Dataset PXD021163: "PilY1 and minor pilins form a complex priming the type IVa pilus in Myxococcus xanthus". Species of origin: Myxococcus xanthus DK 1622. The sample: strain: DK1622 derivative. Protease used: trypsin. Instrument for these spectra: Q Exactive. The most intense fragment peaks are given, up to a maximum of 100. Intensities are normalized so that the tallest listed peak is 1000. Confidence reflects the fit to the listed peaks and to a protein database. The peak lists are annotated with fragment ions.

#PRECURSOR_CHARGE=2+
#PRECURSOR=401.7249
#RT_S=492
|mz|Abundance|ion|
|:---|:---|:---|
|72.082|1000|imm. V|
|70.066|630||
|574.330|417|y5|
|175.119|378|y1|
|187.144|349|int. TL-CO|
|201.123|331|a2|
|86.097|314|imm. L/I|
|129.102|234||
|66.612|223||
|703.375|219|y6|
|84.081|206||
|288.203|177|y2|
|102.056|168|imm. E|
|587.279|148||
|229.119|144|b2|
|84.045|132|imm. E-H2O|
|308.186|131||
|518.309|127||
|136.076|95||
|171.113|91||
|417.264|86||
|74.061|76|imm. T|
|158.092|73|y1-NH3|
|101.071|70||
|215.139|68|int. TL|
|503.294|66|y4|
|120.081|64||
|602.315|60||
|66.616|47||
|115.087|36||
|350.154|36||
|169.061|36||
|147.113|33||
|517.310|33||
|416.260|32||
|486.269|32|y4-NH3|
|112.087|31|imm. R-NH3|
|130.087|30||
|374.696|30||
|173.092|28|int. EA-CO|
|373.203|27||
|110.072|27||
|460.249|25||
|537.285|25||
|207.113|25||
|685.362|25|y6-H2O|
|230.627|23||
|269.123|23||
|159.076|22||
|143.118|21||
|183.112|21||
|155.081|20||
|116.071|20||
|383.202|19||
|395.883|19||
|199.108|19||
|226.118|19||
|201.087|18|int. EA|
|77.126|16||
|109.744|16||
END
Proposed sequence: VEANTLR
Match confidence: high
Also possible: none found
PTMs: none
Formula: C33H59N11O12
Monoisotopic mass: 801.4345 Da
Mass error: +1.0 ppm
Cleavages seen: 5 of 6
Protein match: Uncharacterized protein (MXAN_7460, Q1CVK8)
Protein positions: 40-46
Organism: Myxococcus xanthus
Precursor neutral mass: 801.435 Da